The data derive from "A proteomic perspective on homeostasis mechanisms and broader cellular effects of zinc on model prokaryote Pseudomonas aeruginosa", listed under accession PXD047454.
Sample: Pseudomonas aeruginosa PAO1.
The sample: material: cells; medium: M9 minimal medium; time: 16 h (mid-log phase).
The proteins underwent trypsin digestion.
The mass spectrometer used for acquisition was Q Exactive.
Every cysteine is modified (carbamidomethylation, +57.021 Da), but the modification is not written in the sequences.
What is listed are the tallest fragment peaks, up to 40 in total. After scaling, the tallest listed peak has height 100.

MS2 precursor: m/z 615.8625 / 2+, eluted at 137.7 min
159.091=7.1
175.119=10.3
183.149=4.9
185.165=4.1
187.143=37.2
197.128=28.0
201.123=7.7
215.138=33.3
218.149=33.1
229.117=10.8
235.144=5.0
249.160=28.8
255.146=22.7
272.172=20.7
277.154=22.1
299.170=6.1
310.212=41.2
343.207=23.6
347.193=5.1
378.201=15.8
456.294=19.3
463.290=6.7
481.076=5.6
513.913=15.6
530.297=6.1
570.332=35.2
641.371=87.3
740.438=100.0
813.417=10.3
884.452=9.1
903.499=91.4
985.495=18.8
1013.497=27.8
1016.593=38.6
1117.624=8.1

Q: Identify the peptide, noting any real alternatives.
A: LTLYVANLAPR
Certainty: secure, 99%
Close rivals: -

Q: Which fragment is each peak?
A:
| m/z | ion |
|---|---|
| 175.119 | y(1) |
| 187.143 | a(2) |
| 197.128 | b(2)-H2O |
| 215.138 | b(2) |
| 255.146 | y(2)-NH3 |
| 272.172 | y(2) |
| 277.154 | y(5)-NH3^2 |
| 299.170 | internal ANL |
| 310.212 | b(3)-H2O |
| 343.207 | y(3) |
| 378.201 | internal TLY |
| 456.294 | y(4) |
| 570.332 | y(5) |
| 641.371 | y(6) |
| 740.438 | y(7) |
| 903.499 | y(8) |
| 1016.593 | y(9) |
| 1117.624 | y(10) |

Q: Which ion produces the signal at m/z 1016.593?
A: The identity of the m/z 1016.593 peak is y(9): the last 9 residues (LYVANLAPR), charge 1+.

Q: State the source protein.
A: Methionine--tRNA ligase (metG, Q9HYC7), residues 630 to 640.